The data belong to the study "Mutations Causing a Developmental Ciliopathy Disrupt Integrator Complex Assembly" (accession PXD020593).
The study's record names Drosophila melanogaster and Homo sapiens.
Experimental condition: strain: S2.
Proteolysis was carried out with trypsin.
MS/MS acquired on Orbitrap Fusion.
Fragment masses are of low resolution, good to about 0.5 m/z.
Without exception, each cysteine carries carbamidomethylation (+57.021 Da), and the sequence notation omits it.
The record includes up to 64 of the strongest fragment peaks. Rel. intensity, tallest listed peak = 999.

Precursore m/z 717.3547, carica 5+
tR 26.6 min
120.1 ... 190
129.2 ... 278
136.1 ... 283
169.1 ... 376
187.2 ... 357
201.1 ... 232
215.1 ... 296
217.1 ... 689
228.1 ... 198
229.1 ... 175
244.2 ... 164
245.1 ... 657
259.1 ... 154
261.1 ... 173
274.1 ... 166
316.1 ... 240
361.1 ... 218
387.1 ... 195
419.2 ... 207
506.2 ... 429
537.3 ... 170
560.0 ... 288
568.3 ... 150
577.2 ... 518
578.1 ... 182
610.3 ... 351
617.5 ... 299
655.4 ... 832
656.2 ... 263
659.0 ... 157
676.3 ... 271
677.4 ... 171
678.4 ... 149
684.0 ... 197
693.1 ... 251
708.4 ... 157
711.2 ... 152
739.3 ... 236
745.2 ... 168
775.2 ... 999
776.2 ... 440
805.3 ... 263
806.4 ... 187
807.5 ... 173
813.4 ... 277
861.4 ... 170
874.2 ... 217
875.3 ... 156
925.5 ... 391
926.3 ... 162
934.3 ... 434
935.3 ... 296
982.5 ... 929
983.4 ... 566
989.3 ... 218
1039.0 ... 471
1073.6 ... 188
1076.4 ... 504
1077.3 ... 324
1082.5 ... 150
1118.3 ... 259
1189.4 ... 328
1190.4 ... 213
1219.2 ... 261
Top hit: TLHCRPIASLDHFTAENLSSADLVEEVASGTNK [strong]
Formula: C152H244N44O54S; Monoisotopic mass: 3581.7420 Da; Precursor error: -1.4 ppm; Protein's organism: Drosophila melanogaster; Residues whose order the peaks leave open: T1-L2, H3-E16, S19-D22, L23-V24, G30-T31, N32-K33
Identified fragments: immonium F 120.1; a2 187.2; b2 215.1; y2 261.1; y4 419.2; y5 506.2; y6 577.2; y6+i 578.1; b16³⁺ 617.5; b17³⁺ 655.4; y7 676.3; y8 805.3; b16²⁺ 925.5; y9 934.3; y9+i 935.3; b17²⁺ 982.5; b18²⁺ 1039.0; b19-H2O²⁺ 1073.6; b19²⁺ or y21-H2O²⁺ 1082.5; b22²⁺ 1219.2